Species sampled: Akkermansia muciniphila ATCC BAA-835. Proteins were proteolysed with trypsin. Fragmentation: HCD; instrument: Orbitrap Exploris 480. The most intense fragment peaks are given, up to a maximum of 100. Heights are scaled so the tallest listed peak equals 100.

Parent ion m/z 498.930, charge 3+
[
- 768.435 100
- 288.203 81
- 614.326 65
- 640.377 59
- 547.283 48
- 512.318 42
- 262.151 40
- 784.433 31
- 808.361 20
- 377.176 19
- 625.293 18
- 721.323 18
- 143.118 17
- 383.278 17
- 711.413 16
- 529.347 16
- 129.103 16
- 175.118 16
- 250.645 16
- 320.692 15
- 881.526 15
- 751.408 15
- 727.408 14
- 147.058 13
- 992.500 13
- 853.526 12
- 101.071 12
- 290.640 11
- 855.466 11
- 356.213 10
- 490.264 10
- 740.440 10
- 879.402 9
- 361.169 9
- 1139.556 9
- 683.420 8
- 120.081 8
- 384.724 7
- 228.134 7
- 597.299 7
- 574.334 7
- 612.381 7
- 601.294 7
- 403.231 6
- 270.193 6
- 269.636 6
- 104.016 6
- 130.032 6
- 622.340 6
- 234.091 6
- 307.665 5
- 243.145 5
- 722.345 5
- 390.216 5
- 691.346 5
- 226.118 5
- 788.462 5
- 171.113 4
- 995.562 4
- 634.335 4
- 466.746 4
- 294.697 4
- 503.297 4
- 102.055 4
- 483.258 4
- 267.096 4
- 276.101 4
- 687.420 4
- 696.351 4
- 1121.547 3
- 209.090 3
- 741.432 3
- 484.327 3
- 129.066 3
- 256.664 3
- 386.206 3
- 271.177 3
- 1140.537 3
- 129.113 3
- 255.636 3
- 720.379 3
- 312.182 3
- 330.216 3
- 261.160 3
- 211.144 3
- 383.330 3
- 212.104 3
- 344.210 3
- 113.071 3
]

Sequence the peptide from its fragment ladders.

The uncharged mass of the precursor at m/z 498.930 (3+) is 1493.768 Da.

y-ion ladder, read starting at the C-terminus, from H2O plus a proton (19.018):
y1 175.118: +156.100 = R
y2 262.151: +87.033 = S
y3 377.176: +115.025 = D
y4 490.264: +113.088 = L/I
y5 547.283: +57.019 = G
y? 721.323: +174.040 = maybe A + C; order not shown
y? 808.361: +87.038 = S
y? 879.402: +71.041 = A
y? 992.500: +113.098 = L/I
y? 1139.556: +147.056 = F
From the final y ion to the whole peptide (MH+): 355.22 = unidentified residues

b series, read from the N-terminus, starting from a proton (1.007):
b2 228.134: +227.127 = maybe A + R, or L/I + N, or Q + V; order not shown
b4 503.297: +275.163 = maybe F + K; order not shown
b6 687.420: +184.123 = maybe A + L/I; order not shown

Joining the ladders at b 228.134 and y 1139.556: 128.09 = K

Result: <227.127>KFLAS<174.040>GLDSR, incomplete where a mass is shown. I and L are not distinguished.

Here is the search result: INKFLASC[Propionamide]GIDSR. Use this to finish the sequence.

IN weighs 227.127, for the gap of 227.127.
C[Propionamide] weighs 174.046, for the gap of 174.040.
Total: 1493.766 Da calculated, 1493.768 Da from the precursor.

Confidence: highly likely
What each peak is: 547.28 is y5; 262.15 is y2; 808.36 is y7; 377.18 is y3; 721.32 is y6; 175.12 is y1; 992.50 is y9; 490.26 is y4; 879.40 is y8; 361.17 is y6^2; 1139.56 is y10; 120.08 is immonium F; 228.13 is b2; 243.15 is b4-18^2; 390.22 is int(NKF); 691.35 is y12^2; 634.34 is y11^2; 503.30 is b4; 687.42 is b6; 1121.55 is y10-18; 129.11 is immonium R; 344.21 is b6^2